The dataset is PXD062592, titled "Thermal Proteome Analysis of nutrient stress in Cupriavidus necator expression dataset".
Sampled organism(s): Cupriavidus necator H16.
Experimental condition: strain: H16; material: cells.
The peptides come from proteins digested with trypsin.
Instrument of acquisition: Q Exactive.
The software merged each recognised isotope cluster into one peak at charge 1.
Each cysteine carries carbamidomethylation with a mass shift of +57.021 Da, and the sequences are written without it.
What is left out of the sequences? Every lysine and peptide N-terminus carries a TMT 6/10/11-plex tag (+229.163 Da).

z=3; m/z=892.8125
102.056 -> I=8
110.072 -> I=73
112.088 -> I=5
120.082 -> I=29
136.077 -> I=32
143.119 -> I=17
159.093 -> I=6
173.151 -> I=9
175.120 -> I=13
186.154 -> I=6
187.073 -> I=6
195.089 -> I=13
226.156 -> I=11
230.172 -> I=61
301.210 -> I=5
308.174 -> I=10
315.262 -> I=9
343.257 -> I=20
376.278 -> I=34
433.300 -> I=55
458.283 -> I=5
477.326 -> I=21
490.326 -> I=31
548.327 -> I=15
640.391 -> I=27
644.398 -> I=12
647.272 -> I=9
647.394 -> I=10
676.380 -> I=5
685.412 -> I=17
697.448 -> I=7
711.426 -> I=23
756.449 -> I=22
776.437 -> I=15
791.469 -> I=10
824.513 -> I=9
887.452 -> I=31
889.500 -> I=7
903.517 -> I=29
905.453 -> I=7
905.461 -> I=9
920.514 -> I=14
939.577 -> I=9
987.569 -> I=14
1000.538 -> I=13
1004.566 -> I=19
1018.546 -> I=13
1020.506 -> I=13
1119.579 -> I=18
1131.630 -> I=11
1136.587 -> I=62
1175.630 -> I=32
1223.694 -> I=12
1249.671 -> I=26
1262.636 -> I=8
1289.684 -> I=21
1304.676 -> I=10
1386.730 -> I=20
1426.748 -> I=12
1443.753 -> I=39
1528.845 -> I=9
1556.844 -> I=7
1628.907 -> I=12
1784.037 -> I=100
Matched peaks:
| m/z | ion |
|---|---|
| 230.172 | tag ion |
| 136.077 | immonium Y |
| 887.452 | b7-H2O |
| 175.120 | y1 |
| 1018.546 | b8 |
| 1000.538 | b8-H2O |
| 1131.630 | b9 |
| 1528.845 | b13 |
| 1262.636 | y12 |
| 905.453 | b7 |
| 889.500 | y8 |
| 112.088 | immonium R-NH3 |
| 301.210 | b1 |
| 676.380 | y6 |
Best candidate: APADGYTLIIVANGMAVNPALYGR [90%]
Molecular formula: C118[13C]4H195N30[15N]O34S
Precursor error: -5.6 ppm
Bond coverage: 9 of 23
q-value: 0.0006
Protein's organism: Cupriavidus necator
Precursor neutral mass: 2675.416 Da
Apparently also in the isolation window: LFPGFETDIHGLVEDEVDGK (3+), giving y1 376.278, y2 433.300, b2 490.326, y3 548.327, b4 644.398, y4 647.394, y5 776.437, b5 791.469, b6 920.514, y7 1020.506, y8 1119.579, b8 1136.587, b9 1249.671, y10 1289.684, b10 1386.730, y11 1426.748, b11 1443.753, b12 1556.844